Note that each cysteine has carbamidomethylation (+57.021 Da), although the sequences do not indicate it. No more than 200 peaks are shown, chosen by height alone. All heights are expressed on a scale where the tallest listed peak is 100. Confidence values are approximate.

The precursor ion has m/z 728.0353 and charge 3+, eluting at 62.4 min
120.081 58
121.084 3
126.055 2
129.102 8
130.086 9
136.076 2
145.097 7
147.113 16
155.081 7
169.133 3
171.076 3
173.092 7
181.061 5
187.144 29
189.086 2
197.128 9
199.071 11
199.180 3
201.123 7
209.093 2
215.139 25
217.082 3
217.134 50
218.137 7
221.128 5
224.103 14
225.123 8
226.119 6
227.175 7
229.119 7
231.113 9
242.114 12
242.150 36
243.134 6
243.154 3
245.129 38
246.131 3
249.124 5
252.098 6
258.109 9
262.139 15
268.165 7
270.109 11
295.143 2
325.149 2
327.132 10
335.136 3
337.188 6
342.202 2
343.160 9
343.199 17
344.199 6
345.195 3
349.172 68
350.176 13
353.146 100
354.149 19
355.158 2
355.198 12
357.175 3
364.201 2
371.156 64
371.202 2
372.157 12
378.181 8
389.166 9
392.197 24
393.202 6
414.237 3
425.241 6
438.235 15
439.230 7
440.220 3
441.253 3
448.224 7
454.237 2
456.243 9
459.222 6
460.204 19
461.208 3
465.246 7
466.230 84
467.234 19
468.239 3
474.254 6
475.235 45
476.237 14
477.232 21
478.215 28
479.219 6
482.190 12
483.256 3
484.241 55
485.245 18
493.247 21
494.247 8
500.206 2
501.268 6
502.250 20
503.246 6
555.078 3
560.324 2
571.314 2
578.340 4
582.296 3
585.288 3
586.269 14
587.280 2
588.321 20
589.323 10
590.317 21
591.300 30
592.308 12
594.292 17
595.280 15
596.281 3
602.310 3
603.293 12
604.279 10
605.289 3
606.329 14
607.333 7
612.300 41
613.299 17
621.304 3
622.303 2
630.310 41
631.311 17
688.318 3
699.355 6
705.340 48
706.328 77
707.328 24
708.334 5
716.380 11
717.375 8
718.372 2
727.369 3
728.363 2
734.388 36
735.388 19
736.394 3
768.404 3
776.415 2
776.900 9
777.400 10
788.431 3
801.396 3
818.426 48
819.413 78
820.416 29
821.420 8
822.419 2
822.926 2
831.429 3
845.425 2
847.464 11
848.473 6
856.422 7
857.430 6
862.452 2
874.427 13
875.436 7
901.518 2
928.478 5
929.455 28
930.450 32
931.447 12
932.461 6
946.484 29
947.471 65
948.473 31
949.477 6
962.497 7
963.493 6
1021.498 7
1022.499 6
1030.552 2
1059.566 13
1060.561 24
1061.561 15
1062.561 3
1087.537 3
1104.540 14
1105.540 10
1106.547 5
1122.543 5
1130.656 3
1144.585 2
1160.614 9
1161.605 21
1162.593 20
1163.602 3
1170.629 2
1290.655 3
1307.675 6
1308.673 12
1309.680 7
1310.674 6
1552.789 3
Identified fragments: 120.081 = immonium F, 121.084 = immonium F isotope, 129.102 = y1-H2O, 130.086 = y1-NH3, 145.097 = internal-AT-CO, 147.113 = y1, 155.081 = internal-AT-H2O, 173.092 = internal-AT, 187.144 = internal-TL-CO, 189.086 = a2, 197.128 = internal-TL-H2O, 199.071 = b2-H2O, 201.123 = internal-LD-CO, 215.139 = internal-TL, 217.082 = b2, 217.134 = internal-PF-CO, 218.137 = internal-PF-CO isotope, 221.128 = internal-FT-CO, 226.119 = internal-QP, 229.119 = internal-LD, 231.113 = internal-FT-H2O, 242.150 = internal-LQ, 243.134 = internal-LQ[Deamidated], 243.154 = internal-LQ isotope, 245.129 = internal-PF, 246.131 = internal-PF isotope, 249.124 = internal-FT, 262.139 = y2, 270.109 = b3-H2O, 295.143 = internal-FF, 342.202 = internal-LDI, 343.199 = internal-TLQ, 344.199 = internal-TLQ isotope, 349.172 = y3, 350.176 = y3 isotope, 357.175 = internal-DIQ, 371.156 = b4-H2O, 372.157 = b4-H2O isotope, 389.166 = b4, 392.197 = internal-PFF, 393.202 = internal-PFF isotope, 414.237 = internal-ATLQ, 459.222 = y4-H2O, 460.204 = y4-NH3, 461.208 = y4-NH3 isotope, 474.254 = a5, 477.232 = y4, 484.241 = b5-H2O, 485.245 = b5-H2O isotope, 493.247 = internal-PFFT, 494.247 = internal-PFFT isotope, 502.250 = b5, 590.317 = y5, 606.329 = internal-PFFTL, 607.333 = internal-PFFTL isotope, 612.300 = b6-H2O, 613.299 = b6-H2O isotope, 630.310 = b6, 631.311 = b6 isotope, 688.318 = y6-NH3, 705.340 = y6, 776.900 = y13++, 777.400 = y13++ isotope, 801.396 = y7-NH3, 818.426 = y7, 856.422 = b8-H2O, 857.430 = b8-H2O isotope, 874.427 = b8, 875.436 = b8 isotope, 929.455 = y8-H2O, 930.450 = y8-NH3, 931.447 = y8-NH3 isotope, 947.471 = y8, 948.473 = y8 isotope, 949.477 = y8 2nd isotope, 1021.498 = b9, 1022.499 = b9 isotope, 1060.561 = y9, 1061.561 = y9 isotope, 1062.561 = y9 2nd isotope, 1104.540 = b10-H2O, 1105.540 = b10-H2O isotope, 1106.547 = b10-H2O 2nd isotope, 1122.543 = b10, 1144.585 = y10-NH3, 1161.605 = y10, 1290.655 = y11-H2O, 1308.673 = y11, 1309.680 = y11 isotope, 1310.674 = y11 2nd isotope, 1552.789 = y13
Match: ESATLQPFFTLQ[Deamidated]LDIQSDK, probability 0.55; alternatively ESATLQPFFTLQLDIQ[Deamidated]SDK, probability 0.45
Positional isomers that this scan does not fully resolve.
From protein: Ubiquitin carboxyl-terminal hydrolase 10 (USP10, Q14694) | Protein positions: 621-639

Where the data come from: The sample under study is from Homo sapiens. Proteolysis: trypsin. Fragmentation by HCD.